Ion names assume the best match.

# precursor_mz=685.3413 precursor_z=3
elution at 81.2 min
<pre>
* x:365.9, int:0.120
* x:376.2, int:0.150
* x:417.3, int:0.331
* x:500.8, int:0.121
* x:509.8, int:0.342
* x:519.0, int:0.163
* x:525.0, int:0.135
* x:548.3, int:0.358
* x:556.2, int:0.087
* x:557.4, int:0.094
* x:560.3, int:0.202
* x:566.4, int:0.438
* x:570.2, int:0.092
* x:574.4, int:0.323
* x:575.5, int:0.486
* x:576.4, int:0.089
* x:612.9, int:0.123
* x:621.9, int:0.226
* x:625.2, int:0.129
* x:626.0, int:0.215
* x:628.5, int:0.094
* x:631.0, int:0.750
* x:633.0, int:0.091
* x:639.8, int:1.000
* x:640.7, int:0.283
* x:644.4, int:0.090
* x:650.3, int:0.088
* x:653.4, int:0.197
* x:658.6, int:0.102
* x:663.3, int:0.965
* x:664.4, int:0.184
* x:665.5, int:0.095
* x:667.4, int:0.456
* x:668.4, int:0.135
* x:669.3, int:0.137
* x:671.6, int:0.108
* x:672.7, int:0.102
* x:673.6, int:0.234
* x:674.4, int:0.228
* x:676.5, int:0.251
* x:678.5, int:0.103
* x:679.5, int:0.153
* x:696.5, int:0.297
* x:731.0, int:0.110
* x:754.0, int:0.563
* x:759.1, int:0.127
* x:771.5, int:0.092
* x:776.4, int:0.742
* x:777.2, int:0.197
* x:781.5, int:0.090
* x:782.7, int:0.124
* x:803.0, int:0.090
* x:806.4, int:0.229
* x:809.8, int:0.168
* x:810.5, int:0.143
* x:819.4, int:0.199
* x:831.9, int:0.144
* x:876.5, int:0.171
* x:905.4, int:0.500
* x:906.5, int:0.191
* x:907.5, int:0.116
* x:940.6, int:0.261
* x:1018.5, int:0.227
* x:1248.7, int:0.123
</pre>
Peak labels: y3 at 417.3, y4 at 548.3, y5 at 663.3, y6 at 776.4, y7 at 905.4, y8 at 1018.5, y8++ at 509.8, y10 at 1248.7, b5 at 806.4, b7++ at 519.0, b8++ at 575.5, b9++ at 639.8, b10++ at 696.5, b11++ at 754.0, b12++ at 819.4, b13++ at 876.5, b14++ at 940.6, b3-NH3 at 557.4, b8-H2O++ at 566.4, b9-H2O++ at 631.0, b3 or y9++ at 574.4, p-H2O+++ at 679.5, y5 isotope at 664.4, y6 isotope at 777.2, y7 isotope at 906.5
First choice: TDK(tmt)TMTELEIDMNQR
Assignment confidence: 99%
Modifications: a TMT 6/10/11-plex tag on K3 | Molecular formula: C81[13C]4H145N22[15N]O31S2 | Monoisotopic mass: 2053.0023 Da | Matched intensity: 62% | Bond coverage: 9 of 14 | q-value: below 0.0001 | Protein match: Ubiquitin carboxyl-terminal hydrolase 5 (USP5, P45974) | Protein positions: 289-303 | Protein's organism: Homo sapiens | Neutral mass: 2053.002 Da

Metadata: Organism: Homo sapiens. Conditions of this sample: strain: SH-SY5Y; material: cell lysate; extract: streptavidin enrichment of probe-labelled proteins. The digestion used trypsin. Instrument: Orbitrap Fusion Lumos; fragmentation: CID. Expect fragment mass errors of up to 0.5 m/z.